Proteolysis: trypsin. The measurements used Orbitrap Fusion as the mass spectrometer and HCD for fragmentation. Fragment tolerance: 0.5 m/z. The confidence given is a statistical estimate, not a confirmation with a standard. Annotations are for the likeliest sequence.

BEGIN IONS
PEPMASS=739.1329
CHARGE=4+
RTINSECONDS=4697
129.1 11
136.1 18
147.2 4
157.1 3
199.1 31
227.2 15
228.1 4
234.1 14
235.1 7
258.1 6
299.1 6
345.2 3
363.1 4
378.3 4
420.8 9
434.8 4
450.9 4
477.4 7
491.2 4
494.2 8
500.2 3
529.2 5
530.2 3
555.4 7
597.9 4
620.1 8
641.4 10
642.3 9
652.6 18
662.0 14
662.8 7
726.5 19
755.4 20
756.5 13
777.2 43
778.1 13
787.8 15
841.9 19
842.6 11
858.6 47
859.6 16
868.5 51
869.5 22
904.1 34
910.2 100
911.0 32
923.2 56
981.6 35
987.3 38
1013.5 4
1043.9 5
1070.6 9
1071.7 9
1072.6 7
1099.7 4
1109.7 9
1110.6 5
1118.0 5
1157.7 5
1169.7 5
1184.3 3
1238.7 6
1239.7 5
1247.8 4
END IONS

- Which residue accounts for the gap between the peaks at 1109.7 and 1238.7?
  Taking the difference yields 129.0, in agreement with glutamate (E), residue mass 129.0.

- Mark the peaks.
  y1+	147.2
y2+	234.1
y3+	363.1
y4+	494.2
y5+	641.4
y10++	597.9
y11++	662.0
y12++	726.5
y13++	777.2
y14++	858.6
y15++	923.2
y16++	987.3
y23+++	910.2
b2+	227.2
b7+	755.4
b7++	378.3
b8+	868.5
b8++	434.8
b9+	981.6
b9++	491.2
b10+	1109.7
b10++	555.4
b11+	1238.7
b11++	620.1
y1-H2O+	129.1
y3-H2O+	345.2
a2+	199.1
imm. Y	136.1
b8+ 13C	869.5
b10+ 13C	1110.6
b11+ 13C	1239.7

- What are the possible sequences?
  1) LLAARDDLLQEYTEQRLNVAFMESK: 0.99